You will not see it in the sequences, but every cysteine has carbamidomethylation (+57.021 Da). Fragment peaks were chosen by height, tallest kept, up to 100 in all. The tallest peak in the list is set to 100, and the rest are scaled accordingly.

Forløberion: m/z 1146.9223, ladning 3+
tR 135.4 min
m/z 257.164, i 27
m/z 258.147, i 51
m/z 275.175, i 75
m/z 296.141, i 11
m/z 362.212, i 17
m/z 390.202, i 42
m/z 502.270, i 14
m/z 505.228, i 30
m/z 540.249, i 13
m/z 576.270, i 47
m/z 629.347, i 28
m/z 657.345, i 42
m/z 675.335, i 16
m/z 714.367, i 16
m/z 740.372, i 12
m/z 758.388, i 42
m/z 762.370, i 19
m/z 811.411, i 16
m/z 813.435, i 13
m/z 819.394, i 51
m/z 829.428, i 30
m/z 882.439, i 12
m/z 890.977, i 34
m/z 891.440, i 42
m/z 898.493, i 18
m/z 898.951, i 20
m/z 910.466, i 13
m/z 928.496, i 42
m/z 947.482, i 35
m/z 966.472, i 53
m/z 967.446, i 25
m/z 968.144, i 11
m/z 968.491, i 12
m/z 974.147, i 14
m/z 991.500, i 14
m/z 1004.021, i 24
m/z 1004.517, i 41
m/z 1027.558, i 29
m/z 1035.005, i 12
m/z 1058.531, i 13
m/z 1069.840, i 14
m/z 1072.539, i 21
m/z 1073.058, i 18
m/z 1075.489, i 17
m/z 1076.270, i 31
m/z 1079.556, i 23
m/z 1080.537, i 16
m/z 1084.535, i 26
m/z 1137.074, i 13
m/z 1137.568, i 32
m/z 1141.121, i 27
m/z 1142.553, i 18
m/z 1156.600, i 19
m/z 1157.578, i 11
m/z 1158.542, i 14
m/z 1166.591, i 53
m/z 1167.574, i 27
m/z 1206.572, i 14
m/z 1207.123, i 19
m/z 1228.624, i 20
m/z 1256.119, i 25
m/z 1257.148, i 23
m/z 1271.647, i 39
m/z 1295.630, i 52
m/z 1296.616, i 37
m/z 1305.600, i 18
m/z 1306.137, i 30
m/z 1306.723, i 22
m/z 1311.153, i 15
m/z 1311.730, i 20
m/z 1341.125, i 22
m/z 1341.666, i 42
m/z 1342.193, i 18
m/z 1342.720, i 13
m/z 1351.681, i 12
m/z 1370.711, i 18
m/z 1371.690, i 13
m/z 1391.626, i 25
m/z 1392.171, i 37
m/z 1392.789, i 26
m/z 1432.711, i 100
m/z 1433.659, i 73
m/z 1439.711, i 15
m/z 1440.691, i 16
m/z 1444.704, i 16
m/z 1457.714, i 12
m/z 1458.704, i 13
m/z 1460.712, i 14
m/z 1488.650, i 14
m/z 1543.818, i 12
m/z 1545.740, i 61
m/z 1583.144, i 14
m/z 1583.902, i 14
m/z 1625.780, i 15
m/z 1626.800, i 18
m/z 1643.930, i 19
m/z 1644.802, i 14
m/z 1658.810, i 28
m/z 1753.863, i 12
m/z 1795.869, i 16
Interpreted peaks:
- 275.175: y2 +QK
- 390.202: y3 +D
- 505.228: y4 +D
- 576.270: y5 +A
- 675.335: y6 +V
- 762.370: y7 +S
- 819.394: y8 +G
- 966.472: y9 +F
- 1079.556: y10 +L
- 1166.591: y11 +S
- 1295.630: y12 +E
- 1545.740: y14 +LH
- 1658.810: y15 +L
- 1795.869: y16 +H
- 991.500: y17++ +W
- 1035.005: y18++ +S
- 1084.535: y19++ +V
- 1206.572: y21++ +ED
- 1256.119: y22++ +V
- 362.212: b3 +TIF
- 657.345: b6 +TGH
- 758.388: b7 +T
- 829.428: b8 +A
- 928.496: b9 +V
- 1027.558: b10 +V
- 1156.600: b11 +E
- 1271.647: b12 +D
- 1370.711: b13 +V
- 1457.714: b14 +S
- 947.482: b17++ +WHL
- 1004.021: b18++ +L
- 1072.539: b19++ +H
- 1137.074: b20++ +E
- 257.164: y2-H2O
- 258.147: y2-NH3
- 1296.616: y23-H2O++
- 502.270: b5-H2O
- 740.372: b7-H2O
- 811.411: b8-H2O
- 910.466: b9-H2O
- 1439.711: b14-H2O
- 1625.780: b15-H2O
- 629.347: a6
- 1004.517: b18++ iso1
- 1137.568: b20++ iso1
Peptide candidates:
- TIFTGHTAVVEDVSWHLLHESLFGSVADDQK (prob. 99%)
Modified residues: none
Formula: C155H232N40O49
Theoretical neutral mass: 3437.6892 Da
Intensity explained: 53%
Cleavages seen: 25 of 30
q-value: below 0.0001
Protein's organism: Homo sapiens
Precursor neutral mass: 3437.745 Da
Stretches of unproven order: T1-F3, T4-H6, Q30-K31

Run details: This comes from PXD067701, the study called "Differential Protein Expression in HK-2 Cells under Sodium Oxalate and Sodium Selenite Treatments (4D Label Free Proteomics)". Sample source (organism): Homo sapiens. Conditions of this sample: strain: HK-2; material: cells. Proteins were subjected to digestion with trypsin. Measured on Q Exactive (HCD).